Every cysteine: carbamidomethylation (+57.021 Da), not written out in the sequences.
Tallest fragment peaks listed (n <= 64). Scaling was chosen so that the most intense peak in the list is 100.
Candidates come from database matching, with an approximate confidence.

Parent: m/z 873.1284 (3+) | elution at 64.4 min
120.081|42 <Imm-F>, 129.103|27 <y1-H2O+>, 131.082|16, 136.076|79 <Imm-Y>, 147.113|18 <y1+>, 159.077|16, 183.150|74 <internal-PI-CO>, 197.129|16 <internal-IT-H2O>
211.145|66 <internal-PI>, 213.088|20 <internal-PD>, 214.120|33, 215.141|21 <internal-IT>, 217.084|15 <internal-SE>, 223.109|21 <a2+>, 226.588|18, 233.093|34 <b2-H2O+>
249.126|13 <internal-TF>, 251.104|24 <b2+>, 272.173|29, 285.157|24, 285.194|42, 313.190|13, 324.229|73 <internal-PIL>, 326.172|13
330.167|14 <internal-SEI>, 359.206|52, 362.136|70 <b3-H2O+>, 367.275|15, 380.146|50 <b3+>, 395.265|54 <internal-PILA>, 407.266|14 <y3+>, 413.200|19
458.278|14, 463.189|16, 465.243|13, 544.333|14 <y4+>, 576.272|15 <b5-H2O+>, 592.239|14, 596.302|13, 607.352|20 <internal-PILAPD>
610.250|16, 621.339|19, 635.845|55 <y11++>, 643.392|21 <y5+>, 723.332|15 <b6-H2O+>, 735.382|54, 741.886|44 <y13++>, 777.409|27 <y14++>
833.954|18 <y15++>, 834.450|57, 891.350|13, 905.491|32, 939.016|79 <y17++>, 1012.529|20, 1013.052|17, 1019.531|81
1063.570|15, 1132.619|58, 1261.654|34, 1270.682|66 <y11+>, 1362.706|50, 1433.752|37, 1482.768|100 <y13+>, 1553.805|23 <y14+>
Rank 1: YSEITFPILAPDPATN(deam)KDVHFLK
Match probability: 0.80
Observed mass: 2616.363 Da

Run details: Origin (species): Arabidopsis thaliana. Conditions of this sample: strain: Col-0; genotype: wild type; treatment: 15N metabolic labelling. Enzymatic digestion was performed using trypsin. How were the spectra acquired? On Orbitrap Exploris 240, using HCD.